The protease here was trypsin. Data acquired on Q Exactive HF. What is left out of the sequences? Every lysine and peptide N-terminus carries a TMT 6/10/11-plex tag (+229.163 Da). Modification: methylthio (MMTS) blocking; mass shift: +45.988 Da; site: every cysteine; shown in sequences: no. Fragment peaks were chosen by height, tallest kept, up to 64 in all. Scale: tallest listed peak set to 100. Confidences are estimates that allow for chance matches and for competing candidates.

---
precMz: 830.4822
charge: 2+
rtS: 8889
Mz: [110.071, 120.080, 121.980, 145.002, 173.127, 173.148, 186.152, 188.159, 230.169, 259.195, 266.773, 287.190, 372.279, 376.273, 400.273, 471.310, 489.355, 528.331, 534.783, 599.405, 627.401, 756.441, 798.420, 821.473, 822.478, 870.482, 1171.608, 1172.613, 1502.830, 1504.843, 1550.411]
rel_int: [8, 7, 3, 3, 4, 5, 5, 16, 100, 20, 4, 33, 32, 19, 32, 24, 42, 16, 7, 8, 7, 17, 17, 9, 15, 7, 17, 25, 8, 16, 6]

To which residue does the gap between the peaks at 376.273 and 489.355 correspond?
Gap 113.082: leucine or isoleucine (L/I), residue mass 113.084.

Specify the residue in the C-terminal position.
Lysine, i.e. K.

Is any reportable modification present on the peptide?
No, none.

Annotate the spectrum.
y1 +K 376.273, y2 +L 489.355, b1 +G 287.190, b2 +L 400.273, b3 +A 471.310, b4 +G 528.331, b5 +V 627.401, b6 +E 756.441, b7 +N 870.482, b10 +VSD 1171.608, a1 259.195, a2 372.279, a5 599.405, precursor-H2O^2+ 821.473, whole tag 230.169

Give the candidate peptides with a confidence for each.
GLAGVENVSDLK, 0.99

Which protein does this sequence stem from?
Glycogen phosphorylase, muscle form (Pygm, P09812, Rattus norvegicus), residues 18 to 29.

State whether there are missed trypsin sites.
Zero.